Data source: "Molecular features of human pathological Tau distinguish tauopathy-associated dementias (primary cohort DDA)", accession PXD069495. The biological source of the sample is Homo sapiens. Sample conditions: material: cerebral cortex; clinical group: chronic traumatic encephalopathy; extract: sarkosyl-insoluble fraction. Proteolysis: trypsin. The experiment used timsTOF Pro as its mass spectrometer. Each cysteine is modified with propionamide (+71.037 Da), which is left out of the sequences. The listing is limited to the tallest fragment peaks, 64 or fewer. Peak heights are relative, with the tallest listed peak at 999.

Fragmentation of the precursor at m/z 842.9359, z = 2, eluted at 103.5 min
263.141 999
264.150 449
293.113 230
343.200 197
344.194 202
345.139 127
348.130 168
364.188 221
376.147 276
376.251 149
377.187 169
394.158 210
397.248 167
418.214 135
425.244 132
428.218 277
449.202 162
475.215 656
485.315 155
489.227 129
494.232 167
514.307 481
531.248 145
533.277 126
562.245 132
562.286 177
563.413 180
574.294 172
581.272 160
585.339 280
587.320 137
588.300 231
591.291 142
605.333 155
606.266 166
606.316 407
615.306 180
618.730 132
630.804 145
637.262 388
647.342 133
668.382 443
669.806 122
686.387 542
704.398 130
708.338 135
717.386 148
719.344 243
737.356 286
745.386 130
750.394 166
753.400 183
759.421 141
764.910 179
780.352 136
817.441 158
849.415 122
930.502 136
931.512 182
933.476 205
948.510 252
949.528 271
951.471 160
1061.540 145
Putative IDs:
1. YETVIMPVFGIATPF [near certain, 99%]
Mods: none; Monoisotopic mass: 1683.8582 Da; Precursor mass error: -0.6 ppm; Backbone bonds with an ion: 8 of 14; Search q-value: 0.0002; Source protein: FACT complex subunit SPT16 (SUPT16H, Q9Y5B9); Organism: Homo sapiens; Peptide ends: one end was not made by the enzyme; Order not fixed by the main ion series: Y1-E2, V4-I5, P7-V8, G10-A12, P14-F15
Peak labels:
263.141 y_2
475.215 b_4-H2O
514.307 int(PVFGI)
606.316 b_5
737.356 b_6
585.339 int(PVFGIA)
376.147 b_3-H2O
948.510 y_9
719.344 b_6-H2O
588.300 b_5-H2O
293.113 b_2
364.188 y_3
394.158 b_3
933.476 b_8
343.200 int(GIAT)
605.333 y_6
1061.540 y_10-H2O
587.320 y_6-H2O
930.502 y_9-H2O